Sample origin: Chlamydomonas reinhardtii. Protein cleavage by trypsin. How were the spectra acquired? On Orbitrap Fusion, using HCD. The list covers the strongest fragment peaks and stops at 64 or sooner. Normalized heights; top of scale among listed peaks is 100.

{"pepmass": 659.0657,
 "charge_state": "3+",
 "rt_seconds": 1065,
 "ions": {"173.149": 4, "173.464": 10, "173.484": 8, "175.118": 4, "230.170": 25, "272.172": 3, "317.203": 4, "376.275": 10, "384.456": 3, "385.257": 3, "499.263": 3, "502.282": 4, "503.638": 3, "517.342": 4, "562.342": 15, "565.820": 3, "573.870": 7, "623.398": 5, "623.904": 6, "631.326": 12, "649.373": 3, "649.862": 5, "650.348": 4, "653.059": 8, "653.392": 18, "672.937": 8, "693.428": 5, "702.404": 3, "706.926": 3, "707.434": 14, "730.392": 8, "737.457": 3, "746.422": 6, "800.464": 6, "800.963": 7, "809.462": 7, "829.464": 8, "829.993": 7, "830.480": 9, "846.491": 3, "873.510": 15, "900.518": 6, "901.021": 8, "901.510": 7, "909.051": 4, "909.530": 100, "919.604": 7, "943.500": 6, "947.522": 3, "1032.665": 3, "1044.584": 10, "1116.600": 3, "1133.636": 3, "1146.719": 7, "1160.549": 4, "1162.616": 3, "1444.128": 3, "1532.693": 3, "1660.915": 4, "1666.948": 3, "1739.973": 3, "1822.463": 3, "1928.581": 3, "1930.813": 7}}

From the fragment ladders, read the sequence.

The precursor is at m/z 659.0657, its charge is 3+, and its neutral mass is 1974.175 Da.

y series, reading in from the C-terminus, initial value water plus a proton (19.018):
y1 376.275: +357.257 = K(+229.16)
y(n) 562.342: +186.067 = a gap consistent with W, or A + D, or E + G
y(n) 919.604: +357.262 = K(+229.16)
y(n) 1146.719: +227.115 = a gap consistent with L/I + N, or Q + V
Gap between the last y ion and the whole peptide (MH+): 828.46 = residues not identified by this step

For the b series, read from the N-terminus and start from a proton (1.007):
b1 317.203: +316.196 = S with the terminal +229.16
b3 502.282: +185.079 = a gap consistent with A + N, or G + Q
b4 631.326: +129.044 = E
b5 730.392: +99.066 = V
b6 829.464: +99.072 = V
b7 943.500: +114.036 = N

From b 943.500, y 919.604 and the neutral mass: 113.09 = L/I

Putting the steps together: [TMT6plex]-S<gap 185.079>EVVNLK[TMT6plex]<gap 186.067>K[TMT6plex]. This is not a full sequence. L = Leu or Ile.

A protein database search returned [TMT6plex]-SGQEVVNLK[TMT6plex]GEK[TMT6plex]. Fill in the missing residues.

The gap of 185.079 is GQ, calculated 185.080.
The gap of 186.067 is GE, calculated 186.064.
Peptide mass: 1974.172 Da (calculated).

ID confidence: 0.99
Peaks accounted for: 230.170 intact tag, 653.392 precursor-NH3^3+, 562.342 y(3), 707.434 b(9)^2+, 631.326 b(4), 376.275 y(1), 653.059 precursor-H2O^3+, 730.392 b(5), 829.464 b(6), 672.937 y(8)^2+, 800.963 b(11)^2+ M+1, 919.604 y(4), 1146.719 y(6), 829.993 y(11)^2+, 573.870 y(6)^2+, 943.500 b(7), 800.464 b(11)^2+, 623.904 y(7)^2+ M+1, 623.398 y(7)^2+, 317.203 b(1), 502.282 b(3), 737.457 y(9)^2+, 1032.665 y(5), 702.404 a(5)